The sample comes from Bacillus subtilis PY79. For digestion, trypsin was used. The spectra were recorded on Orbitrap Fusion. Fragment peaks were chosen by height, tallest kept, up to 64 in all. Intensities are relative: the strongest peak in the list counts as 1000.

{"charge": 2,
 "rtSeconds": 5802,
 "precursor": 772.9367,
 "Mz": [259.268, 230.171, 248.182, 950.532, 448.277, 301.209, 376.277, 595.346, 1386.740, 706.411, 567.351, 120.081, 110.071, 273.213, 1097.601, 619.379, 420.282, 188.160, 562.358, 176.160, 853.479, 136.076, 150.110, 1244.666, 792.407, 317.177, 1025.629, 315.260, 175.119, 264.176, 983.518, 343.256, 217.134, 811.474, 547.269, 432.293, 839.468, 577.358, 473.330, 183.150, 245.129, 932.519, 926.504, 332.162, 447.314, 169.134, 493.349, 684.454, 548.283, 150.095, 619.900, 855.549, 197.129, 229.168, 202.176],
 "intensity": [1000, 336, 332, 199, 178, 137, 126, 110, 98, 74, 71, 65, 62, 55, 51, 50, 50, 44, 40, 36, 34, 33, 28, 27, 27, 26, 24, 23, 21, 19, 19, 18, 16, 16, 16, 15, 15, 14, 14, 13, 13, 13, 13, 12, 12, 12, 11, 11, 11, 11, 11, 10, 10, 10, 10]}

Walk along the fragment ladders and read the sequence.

At charge 2+, a precursor m/z of 772.9367 gives a neutral mass of 1543.859 Da.

Here is the y series, read from the C-terminus and starting from water plus a proton (19.018):
y1 376.277: +357.259 = K(+229.16)
y2 562.358: +186.081 = W
y3 619.379: +57.021 = G
y4 706.411: +87.032 = S
y5 853.479: +147.068 = F
y6 950.532: +97.053 = P
y7 1097.601: +147.069 = F
y8 1244.666: +147.065 = F
MH+ - last y ion: 300.20 = A with the terminal +229.16

From the N-terminus, the b series, with one proton (1.007) as its origin:
b1 301.209: +300.202 = A with the terminal +229.16
b2 448.277: +147.068 = F
b3 595.346: +147.069 = F
b5 839.468: +244.122 = a gap, perhaps F + P, or L/I + M
b6 926.504: +87.036 = S
b7 983.518: +57.014 = G
Subtracting water and the last b ion from MH+: 543.34 = a gap, perhaps K(+229.16) + W

The peptide assignment is (+229.16)-AFFPFSGWK(+229.16), for which the calculated mass is 1543.859 Da.

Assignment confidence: 99%
Ions assigned: 120.081: immonium F | 230.171: whole tag | 273.213: a1 | 301.209: b1 | 332.162: int(PFS) | 376.277: y1 | 420.282: a2 | 448.277: b2 | 562.358: y2 | 567.351: a3 | 595.346: b3 | 619.379: y3 | 706.411: y4 | 811.474: a5 | 839.468: b5 | 853.479: y5 | 926.504: b6 | 932.519: y6-H2O | 950.532: y6 | 983.518: b7 | 1097.601: y7 | 1244.666: y8